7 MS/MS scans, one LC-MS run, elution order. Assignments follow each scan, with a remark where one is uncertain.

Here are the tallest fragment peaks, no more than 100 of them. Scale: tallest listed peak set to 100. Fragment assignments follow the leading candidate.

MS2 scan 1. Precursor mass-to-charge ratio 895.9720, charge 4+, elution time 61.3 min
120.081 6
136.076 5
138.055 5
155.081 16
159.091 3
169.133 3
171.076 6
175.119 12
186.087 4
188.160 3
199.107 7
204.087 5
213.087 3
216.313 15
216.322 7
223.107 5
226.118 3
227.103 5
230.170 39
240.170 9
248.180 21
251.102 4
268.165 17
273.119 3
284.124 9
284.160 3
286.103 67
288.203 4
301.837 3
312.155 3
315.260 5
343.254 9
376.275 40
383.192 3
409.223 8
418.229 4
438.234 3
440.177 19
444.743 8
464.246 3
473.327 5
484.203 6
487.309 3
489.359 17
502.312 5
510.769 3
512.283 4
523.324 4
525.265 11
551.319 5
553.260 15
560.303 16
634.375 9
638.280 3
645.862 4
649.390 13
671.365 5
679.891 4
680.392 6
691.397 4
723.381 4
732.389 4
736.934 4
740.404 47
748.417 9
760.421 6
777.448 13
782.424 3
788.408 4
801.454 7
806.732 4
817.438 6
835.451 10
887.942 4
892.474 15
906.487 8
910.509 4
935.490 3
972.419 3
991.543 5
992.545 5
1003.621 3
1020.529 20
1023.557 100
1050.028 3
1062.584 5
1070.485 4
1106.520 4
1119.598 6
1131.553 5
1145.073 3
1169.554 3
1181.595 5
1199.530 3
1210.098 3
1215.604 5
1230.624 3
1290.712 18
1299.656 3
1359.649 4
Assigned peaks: 376.28 = y1 +K[TMT6plex]; 489.36 = y2 +I; 649.39 = y3 +C[Carbamidomethyl]; 777.45 = y4 +Q; 892.47 = y5 +D; 991.54 = y6 +V; 1062.58 = y7 +A; 343.25 = b1 +[TMT6plex]-L; 487.31 = b3 +SG; 634.38 = b4 +F; 691.40 = b5 +G; 748.42 = b6 +G; 835.45 = b7 +S; 906.49 = b8 +A; 1020.53 = b9 +N; 1119.60 = b10 +V; 760.42 = y4-NH3; 817.44 = b7-H2O; 315.26 = a1; 273.12 = int(SAN); 120.08 = F immonium; 136.08 = Y immonium; 230.17 = cleaved tag; 992.55 = y6 M+1
Best match: [TMT6plex]-LSGFGGSANVVVYAC[Carbamidomethyl]RPAHDEVAVDQC[Carbamidomethyl]IK[TMT6plex] with an M+3 precursor (prob. 0.90)
Bonds covered: 16 of 28; Order taken from the database: S2-G3, V11-V22

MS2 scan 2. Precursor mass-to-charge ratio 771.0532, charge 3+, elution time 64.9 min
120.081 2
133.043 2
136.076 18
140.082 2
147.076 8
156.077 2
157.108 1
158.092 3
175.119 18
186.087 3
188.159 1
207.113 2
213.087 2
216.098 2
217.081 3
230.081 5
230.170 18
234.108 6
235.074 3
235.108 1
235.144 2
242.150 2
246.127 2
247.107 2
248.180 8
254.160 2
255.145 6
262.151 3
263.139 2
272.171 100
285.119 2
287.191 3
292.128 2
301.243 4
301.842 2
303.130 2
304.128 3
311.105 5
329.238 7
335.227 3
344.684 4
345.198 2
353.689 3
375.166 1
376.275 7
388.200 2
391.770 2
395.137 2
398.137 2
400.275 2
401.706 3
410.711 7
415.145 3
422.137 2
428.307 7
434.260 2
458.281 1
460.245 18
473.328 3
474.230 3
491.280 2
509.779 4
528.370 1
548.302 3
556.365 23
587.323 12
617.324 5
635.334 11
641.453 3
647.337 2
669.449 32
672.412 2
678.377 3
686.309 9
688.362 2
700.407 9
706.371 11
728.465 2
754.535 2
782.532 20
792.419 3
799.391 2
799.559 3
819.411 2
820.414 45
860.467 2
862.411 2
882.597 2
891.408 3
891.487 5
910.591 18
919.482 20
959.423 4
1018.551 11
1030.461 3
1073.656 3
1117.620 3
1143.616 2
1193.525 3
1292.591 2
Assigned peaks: 175.12 = y1 +R; 272.17 = y2 +P; 474.23 = y4 +SD; 686.31 = y6 +PD; 799.39 = y7 +L; 959.42 = y8 +C[Carbamidomethyl]; 1030.46 = y9 +A; 1193.53 = y10 +Y; 1292.59 = y11 +V; 287.19 = b1 +[TMT6plex]-G; 434.26 = b2 +F; 491.28 = b3 +G; 548.30 = b4 +G; 635.33 = b5 +S; 706.37 = b6 +A; 820.41 = b7 +N; 919.48 = b8 +V; 1018.55 = b9 +V; 1117.62 = b10 +V; 157.11 = y1-H2O; 158.09 = y1-NH3; 254.16 = y2-H2O; 255.15 = y2-NH3; 617.32 = b5-H2O; 688.36 = b6-H2O; 678.38 = a6; 792.42 = a7; 891.49 = a8; 186.09 = int(AN); 207.11 = int(YA-CO); 213.09 = int(PD); 216.10 = int(GSA); 235.11 = int(YA); 235.14 = int(VY-CO); 263.14 = int(VY); 395.14 = int(YAC[Carbamidomethyl]); 415.15 = int(PDSD); 120.08 = F immonium; 133.04 = C(cam) immonium; 136.08 = Y immonium; 230.17 = cleaved tag
Best match: [TMT6plex]-GFGGSANVVVYAC[Carbamidomethyl]LPDSDPR with an M+1 precursor (prob. 0.99)
Bonds covered: 17 of 19; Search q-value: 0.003; Order taken from the database: P15-D16, S17-D18

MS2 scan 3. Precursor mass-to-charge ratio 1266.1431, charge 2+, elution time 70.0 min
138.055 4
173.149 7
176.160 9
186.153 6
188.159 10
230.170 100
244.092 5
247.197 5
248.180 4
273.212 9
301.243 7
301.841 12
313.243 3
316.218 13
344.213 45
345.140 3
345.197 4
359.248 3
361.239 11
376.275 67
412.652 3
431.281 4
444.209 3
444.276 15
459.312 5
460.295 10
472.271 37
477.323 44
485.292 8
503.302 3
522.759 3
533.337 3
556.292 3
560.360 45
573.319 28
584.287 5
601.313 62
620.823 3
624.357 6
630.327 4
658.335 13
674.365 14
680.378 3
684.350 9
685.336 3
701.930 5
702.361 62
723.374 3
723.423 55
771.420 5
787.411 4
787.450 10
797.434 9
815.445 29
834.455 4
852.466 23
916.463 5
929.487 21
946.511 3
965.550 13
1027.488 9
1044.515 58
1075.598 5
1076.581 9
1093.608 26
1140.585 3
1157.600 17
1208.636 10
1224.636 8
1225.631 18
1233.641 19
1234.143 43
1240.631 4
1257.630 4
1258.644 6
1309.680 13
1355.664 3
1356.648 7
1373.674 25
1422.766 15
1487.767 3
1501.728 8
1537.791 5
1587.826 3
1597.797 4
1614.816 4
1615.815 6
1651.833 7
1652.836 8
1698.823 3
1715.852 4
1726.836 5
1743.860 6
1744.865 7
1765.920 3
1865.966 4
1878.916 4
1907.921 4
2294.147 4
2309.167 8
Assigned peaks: 376.28 = y1 +K[TMT6plex]; 477.32 = y2 +T; 624.36 = y3 +M[Oxidation]; 916.46 = y5 +EY; 344.21 = b1 +[TMT6plex]-N; 472.27 = b2 +Q; 601.31 = b3 +E; 702.36 = b4 +T; 815.45 = b5 +I; 929.49 = b6 +N; 1044.52 = b7 +D; 1157.60 = b8 +L; 1258.64 = b9 +T; 1373.67 = b10 +D; 1501.73 = b11 +Q; 1614.82 = b12 +L; 1743.86 = b13 +E; 359.25 = y1-NH3; 459.31 = y2-H2O; 460.30 = y2-NH3; 560.36 = y3-CH4SO; 723.42 = y4-CH4SO; 852.47 = y5-CH4SO; 965.55 = y6-CH4SO; 1093.61 = y7-CH4SO; 1208.64 = y8-CH4SO; 1309.68 = y9-CH4SO; 1422.77 = y10-CH4SO; 1537.79 = y11-CH4SO; 1651.83 = y12-CH4SO; 1865.97 = y14-CH4SO; 584.29 = b3-NH3; 684.35 = b4-H2O; 685.34 = b4-NH3; 797.43 = b5-H2O; 1027.49 = b7-NH3; 1240.63 = b9-H2O; 1355.66 = b10-H2O; 1356.65 = b10-NH3; 1597.80 = b12-NH3; 1726.84 = b13-NH3; 316.22 = a1; 444.28 = a2; 573.32 = a3; 674.37 = a4; 787.45 = a5; 1715.85 = a13; 1233.64 = precursor-CH4SO++; 244.09 = int(DQ); 345.14 = int(TDQ); 444.21 = int(TIND); 230.17 = cleaved tag; 1234.14 = precursor-CH4SO++ M+1; 1615.82 = b12 M+1; 1652.84 = y12-CH4SO M+1; 1744.87 = b13 M+1
Best match: [TMT6plex]-NQETINDLTDQLEYM[Oxidation]TK[TMT6plex] with an M+1 precursor (prob. 0.99)
Bonds covered: 16 of 16; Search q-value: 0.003; Order taken from the database: none

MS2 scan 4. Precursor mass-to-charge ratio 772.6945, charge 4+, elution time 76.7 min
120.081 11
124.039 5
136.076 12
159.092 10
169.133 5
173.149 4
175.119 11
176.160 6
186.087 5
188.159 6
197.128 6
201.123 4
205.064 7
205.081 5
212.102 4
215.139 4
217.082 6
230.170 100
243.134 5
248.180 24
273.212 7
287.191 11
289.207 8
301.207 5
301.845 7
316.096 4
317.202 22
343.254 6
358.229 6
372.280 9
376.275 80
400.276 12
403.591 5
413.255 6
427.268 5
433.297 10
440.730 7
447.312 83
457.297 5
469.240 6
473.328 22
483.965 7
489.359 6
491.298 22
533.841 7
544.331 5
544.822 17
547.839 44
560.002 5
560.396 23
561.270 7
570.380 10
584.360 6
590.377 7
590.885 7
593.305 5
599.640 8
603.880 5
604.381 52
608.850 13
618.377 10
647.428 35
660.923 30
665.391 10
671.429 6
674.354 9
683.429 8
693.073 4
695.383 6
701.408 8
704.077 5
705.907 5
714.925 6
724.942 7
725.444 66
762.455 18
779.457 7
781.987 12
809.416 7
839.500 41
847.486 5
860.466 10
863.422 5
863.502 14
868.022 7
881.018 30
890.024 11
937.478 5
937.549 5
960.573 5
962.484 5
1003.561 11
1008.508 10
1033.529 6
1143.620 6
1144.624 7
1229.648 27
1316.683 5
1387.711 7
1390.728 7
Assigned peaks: 376.28 = y1 +K[TMT6plex]; 447.31 = y2 +A; 560.40 = y3 +L; 647.43 = y4 +S; 762.46 = y5 +D; 863.50 = y6 +T; 427.27 = b3++ +[TMT6plex]-EK[TMT6plex]H; 491.30 = b4++ +Q; 547.84 = b5++ +L; 604.38 = b6++ +I; 660.92 = b7++ +I; 725.44 = b8++ +E; 483.97 = b8+++; 781.99 = b9++ +I; 839.50 = b10++ +D; 560.00 = b10+++; 890.02 = b11++ +T; 693.07 = b14+++ +LQG; 1003.56 = y8-CH4SO; 881.02 = b11-H2O++; 186.09 = int(QG); 197.13 = int(TL-H2O); 201.12 = int(SL); 205.06 = int(GM[Oxidation]); 215.14 = int(TL); 217.08 = int(DT); 243.13 = int(IE); 230.17 = cleaved tag
Best match: [TMT6plex]-EK[TMT6plex]HQLIIEIDTLQGM[Oxidation]TDSLAK[TMT6plex] with an M+1 precursor (prob. 0.98)
Bonds covered: 16 of 20; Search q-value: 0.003; Order taken from the database: E1-H3, L12-G14

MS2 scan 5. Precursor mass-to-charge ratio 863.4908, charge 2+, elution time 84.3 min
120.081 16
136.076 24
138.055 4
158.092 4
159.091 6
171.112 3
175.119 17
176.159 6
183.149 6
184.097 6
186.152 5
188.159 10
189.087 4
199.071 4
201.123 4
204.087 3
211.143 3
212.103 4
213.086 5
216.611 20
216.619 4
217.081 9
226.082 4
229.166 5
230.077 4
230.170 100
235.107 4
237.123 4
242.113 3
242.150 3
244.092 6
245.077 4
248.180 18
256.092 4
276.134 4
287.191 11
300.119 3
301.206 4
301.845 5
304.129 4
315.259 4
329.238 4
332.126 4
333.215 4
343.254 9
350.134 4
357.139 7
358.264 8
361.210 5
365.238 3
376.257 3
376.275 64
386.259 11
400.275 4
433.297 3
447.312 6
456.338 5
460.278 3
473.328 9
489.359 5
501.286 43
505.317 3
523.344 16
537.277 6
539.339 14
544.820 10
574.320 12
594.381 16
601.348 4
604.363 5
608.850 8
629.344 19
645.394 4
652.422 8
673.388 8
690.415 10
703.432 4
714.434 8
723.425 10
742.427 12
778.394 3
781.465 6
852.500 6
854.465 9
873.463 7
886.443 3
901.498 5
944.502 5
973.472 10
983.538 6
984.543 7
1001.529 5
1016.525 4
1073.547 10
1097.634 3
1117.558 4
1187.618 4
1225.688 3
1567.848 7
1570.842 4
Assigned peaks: 376.28 = y1 +K[TMT6plex]; 539.34 = y2 +Y; 652.42 = y3 +I; 781.47 = y4 +E; 852.50 = y5 +A; 983.54 = y6 +M; 287.19 = b1 +[TMT6plex]-G; 386.26 = b2 +V; 501.29 = b3 +D; 629.34 = b4 +Q; 742.43 = b5 +I; 873.46 = b6 +M; 944.50 = b7 +A; 1073.55 = b8 +E; 358.26 = a2; 601.35 = a4; 714.43 = a5; 854.47 = precursor-NH3++; 332.13 = int(MAE); 136.08 = Y immonium; 230.17 = cleaved tag; 984.54 = y6 M+1
Best match: [TMT6plex]-GVDQIMAEIYK[TMT6plex] with an M+1 precursor (prob. 0.99)
Bonds covered: 10 of 10; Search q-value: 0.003; Order taken from the database: none

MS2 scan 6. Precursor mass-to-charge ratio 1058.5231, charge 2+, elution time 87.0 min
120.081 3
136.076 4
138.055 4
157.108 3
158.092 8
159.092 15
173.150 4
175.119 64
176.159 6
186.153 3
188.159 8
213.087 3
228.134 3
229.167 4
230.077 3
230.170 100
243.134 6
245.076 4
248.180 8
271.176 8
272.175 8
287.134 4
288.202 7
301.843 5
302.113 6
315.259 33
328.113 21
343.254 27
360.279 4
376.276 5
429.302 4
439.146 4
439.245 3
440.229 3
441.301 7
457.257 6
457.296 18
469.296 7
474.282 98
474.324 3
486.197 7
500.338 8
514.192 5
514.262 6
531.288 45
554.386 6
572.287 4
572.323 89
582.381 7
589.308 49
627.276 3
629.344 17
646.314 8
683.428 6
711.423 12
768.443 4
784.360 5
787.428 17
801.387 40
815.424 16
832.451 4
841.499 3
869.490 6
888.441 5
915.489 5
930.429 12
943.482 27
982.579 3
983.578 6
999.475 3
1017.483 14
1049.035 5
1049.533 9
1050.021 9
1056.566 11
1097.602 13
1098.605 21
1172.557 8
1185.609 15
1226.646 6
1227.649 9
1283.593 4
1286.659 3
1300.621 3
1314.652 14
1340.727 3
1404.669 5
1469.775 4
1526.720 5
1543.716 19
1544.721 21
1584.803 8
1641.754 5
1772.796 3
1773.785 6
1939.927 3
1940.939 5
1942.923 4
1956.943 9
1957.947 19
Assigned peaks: 175.12 = y1 +R; 288.20 = y2 +L; 474.28 = y3 +W; 589.31 = y4 +D; 801.39 = y6 +PD; 930.43 = y7 +E; 1172.56 = y9 +LE; 1300.62 = y10 +Q; 1543.72 = y12 +GW; 1772.80 = y14 +ND; 343.25 = b1 +[TMT6plex]-I; 457.30 = b2 +N; 572.32 = b3 +D; 629.34 = b4 +G; 815.42 = b5 +W; 943.48 = b6 +Q; 1056.57 = b7 +L; 1185.61 = b8 +E; 1314.65 = b9 +E; 1526.72 = b11 +PD; 1641.75 = b12 +D; 157.11 = y1-H2O; 158.09 = y1-NH3; 271.18 = y2-NH3; 457.26 = y3-NH3; 572.29 = y4-NH3; 784.36 = y6-NH3; 1283.59 = y10-NH3; 315.26 = a1; 429.30 = a2; 787.43 = a5; 915.49 = a6; 1286.66 = a9; 213.09 = int(PD); 230.08 = int(ND); 243.13 = int(LE); 302.11 = int(DW); 328.11 = int(PDD); 514.19 = int(PDDW); 627.28 = int(PDDWL); 159.09 = W immonium; 230.17 = cleaved tag; 1544.72 = y12 M+1; 1773.79 = y14 M+1
Best match: [TMT6plex]-INDGWQLEEPDDWLR with an M+1 precursor (prob. 0.99)
Bonds covered: 13 of 14; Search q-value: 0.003; Order taken from the database: P10-D11

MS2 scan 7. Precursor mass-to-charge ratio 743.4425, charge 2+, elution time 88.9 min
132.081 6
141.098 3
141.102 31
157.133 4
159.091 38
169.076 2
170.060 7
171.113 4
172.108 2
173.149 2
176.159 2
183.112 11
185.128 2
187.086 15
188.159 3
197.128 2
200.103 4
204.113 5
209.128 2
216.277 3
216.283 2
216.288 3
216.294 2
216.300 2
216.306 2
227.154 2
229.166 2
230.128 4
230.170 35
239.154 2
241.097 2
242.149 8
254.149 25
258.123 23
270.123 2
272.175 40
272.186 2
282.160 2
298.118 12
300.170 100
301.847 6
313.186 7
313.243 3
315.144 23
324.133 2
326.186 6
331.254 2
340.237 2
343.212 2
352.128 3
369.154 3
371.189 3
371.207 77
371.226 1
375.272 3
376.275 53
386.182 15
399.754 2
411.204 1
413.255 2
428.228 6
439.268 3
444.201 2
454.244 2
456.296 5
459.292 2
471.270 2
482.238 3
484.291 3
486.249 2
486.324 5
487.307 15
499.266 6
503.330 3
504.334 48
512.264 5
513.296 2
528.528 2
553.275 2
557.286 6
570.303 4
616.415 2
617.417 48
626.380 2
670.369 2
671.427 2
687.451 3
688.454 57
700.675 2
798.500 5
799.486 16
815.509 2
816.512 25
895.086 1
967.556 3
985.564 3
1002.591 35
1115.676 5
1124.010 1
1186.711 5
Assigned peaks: 376.28 = y1 +K[TMT6plex]; 504.33 = y2 +Q; 617.42 = y3 +L; 688.45 = y4 +A; 816.51 = y5 +Q; 1002.59 = y6 +W; 1115.68 = y7 +I; 1186.71 = y8 +A; 300.17 = b2 +LW; 371.21 = b3 +A; 484.29 = b4 +I; 670.37 = b5 +W; 486.32 = y2-H2O; 487.31 = y2-NH3; 671.43 = y4-NH3; 799.49 = y5-NH3; 985.56 = y6-NH3; 282.16 = b2-H2O; 272.18 = a2; 343.21 = a3; 456.30 = a4; 157.13 = int(AI-CO); 172.11 = int(QA-CO); 185.13 = int(AI); 200.10 = int(QA); 230.13 = int(WA-CO); 242.15 = int(LQ); 258.12 = int(WA); 313.19 = int(QAL); 315.14 = int(WQ); 386.18 = int(WQA); 428.23 = int(IWQ); 499.27 = int(AIWQ); 557.29 = int(WAIW); 159.09 = W immonium; 230.17 = cleaved tag
Best match: LWAIWQALQK[TMT6plex] (prob. 0.50); alternatively IWAIWQALQK[TMT6plex] (prob. 0.50)
The sequence fits with Ile and with Leu.

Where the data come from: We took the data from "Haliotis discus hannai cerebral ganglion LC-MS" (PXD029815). The sample was sourced from Haliotis discus hannai. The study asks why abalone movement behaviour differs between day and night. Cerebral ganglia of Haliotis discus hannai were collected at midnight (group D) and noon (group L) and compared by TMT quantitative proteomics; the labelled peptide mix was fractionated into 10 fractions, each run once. Digestion enzyme: trypsin. MS/MS on LTQ FT, fragmentation by HCD.